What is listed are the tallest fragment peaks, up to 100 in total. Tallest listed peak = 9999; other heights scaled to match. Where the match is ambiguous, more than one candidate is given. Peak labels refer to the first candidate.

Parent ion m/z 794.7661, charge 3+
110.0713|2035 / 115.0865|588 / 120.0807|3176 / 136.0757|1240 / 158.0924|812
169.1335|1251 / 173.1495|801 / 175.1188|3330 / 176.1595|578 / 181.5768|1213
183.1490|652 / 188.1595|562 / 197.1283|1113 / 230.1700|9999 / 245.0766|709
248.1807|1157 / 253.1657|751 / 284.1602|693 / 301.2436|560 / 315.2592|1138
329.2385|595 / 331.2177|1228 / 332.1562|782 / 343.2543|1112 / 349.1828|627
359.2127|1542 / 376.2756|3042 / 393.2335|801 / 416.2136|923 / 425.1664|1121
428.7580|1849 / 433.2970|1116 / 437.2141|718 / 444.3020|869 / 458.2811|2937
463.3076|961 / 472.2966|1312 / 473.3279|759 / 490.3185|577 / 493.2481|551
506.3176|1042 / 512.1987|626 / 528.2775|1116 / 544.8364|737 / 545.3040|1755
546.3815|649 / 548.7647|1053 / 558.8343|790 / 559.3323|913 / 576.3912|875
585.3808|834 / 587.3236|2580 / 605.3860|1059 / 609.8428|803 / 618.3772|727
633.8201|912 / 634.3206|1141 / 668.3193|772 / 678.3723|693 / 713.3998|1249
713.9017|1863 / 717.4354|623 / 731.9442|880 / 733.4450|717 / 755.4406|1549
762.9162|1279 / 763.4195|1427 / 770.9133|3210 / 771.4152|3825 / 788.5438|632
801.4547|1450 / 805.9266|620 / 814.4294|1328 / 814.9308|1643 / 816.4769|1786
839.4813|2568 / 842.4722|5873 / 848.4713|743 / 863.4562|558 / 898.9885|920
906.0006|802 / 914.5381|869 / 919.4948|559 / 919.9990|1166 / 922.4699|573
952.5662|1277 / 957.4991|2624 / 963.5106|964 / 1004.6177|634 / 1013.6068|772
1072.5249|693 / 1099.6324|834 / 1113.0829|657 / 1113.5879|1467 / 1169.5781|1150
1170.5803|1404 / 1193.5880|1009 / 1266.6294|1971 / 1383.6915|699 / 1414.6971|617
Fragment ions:
y1: 175.12
y3: 349.18
y5: 545.30
y7: 755.44
y8: 842.47
y9: 957.50
y10: 1072.52
y11: 1169.58
y12: 1266.63
y12²⁺: 633.82
b1: 343.25
b2: 458.28
b3: 587.32
b5²⁺: 428.76
b7²⁺: 558.83
b10²⁺: 713.40
b11²⁺: 770.91
b12²⁺: 814.43
b14²⁺: 919.49
y1-NH3: 158.09
y3-NH3: 332.16
y5-NH3: 528.28
b5-NH3: 839.48
b6-NH3: 952.57
b7-NH3: 1099.63
a1: 315.26
a3: 559.33
int(PVS): 284.16
int(PPDD): 425.17
int(PPDDS): 512.20
F immonium: 120.08
cleaved tag: 230.17
y12²⁺ iso1: 634.32
b10²⁺ iso1: 713.90
b11²⁺ iso1: 771.42
b12²⁺ iso1: 814.93
b14²⁺ iso1: 920.00
y11 iso1: 1170.58
Best candidate: [TMT6plex]-IDELRLFPPDDSPLPVSSR
Confidence in the match: secure
PTMs: a TMT 6/10/11-plex tag on the N-terminus | Molecular formula: C104[13C]4H173N26[15N]O33 | Mass error: -1.2 ppm | Source protein: Serine and arginine-rich splicing factor 11 (Srsf11, E9Q6E5) | Protein's organism: Mus musculus

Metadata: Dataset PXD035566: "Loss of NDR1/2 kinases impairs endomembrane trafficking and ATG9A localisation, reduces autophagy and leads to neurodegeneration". This one is from Mus musculus. Sample details: strain: C57BL/6J background; material: hippocampus; time: postnatal day 20; extract: total proteome (phospho-enrichment flow-through), high-pH reversed-phase fraction; tmt mix: 5 control and 5 Ndr1/2 double knockout hippocampi; fraction: high-pH fraction 4. The sample was digested using trypsin. These are HCD spectra acquired on Orbitrap Eclipse.